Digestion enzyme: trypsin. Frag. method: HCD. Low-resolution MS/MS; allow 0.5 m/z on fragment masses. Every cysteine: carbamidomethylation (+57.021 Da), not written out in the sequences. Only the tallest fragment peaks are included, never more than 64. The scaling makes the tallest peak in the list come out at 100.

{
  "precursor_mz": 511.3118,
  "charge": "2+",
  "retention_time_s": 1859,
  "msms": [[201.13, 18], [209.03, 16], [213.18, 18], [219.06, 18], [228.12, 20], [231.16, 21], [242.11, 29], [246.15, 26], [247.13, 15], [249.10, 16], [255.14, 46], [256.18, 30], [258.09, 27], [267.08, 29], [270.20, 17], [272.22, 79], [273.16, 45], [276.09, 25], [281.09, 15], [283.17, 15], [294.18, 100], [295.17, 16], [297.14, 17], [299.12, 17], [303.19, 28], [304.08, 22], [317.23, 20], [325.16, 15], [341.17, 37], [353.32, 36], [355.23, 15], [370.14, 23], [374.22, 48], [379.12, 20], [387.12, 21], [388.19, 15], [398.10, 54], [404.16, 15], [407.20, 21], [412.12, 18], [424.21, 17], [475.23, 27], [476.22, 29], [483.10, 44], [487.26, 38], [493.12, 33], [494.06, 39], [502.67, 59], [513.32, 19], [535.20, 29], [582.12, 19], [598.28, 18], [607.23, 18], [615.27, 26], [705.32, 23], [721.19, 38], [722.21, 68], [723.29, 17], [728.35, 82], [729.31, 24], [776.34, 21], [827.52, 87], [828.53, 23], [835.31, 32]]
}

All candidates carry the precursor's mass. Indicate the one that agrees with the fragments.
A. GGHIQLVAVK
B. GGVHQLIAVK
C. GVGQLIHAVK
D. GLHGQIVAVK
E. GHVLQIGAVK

Candidate E: GHVLQIGAVK.

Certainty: secure, 99%
Labelled peaks: y2-H2O+ at 228.12; y2+ at 246.15; b3-H2O+ at 276.09; b3+ at 294.18; y3+ at 317.23; b7++ at 353.32; y4+ at 374.22; a4+ at 379.12; b4+ at 407.20; y9++ at 483.10; y5+ at 487.26; b5+ at 535.20; y6-NH3+ at 598.28; y6+ at 615.27; b7+ at 705.32; y7+ at 728.35; y7+ M+1 at 729.31; b8+ at 776.34; y8+ at 827.52; y8+ M+1 at 828.53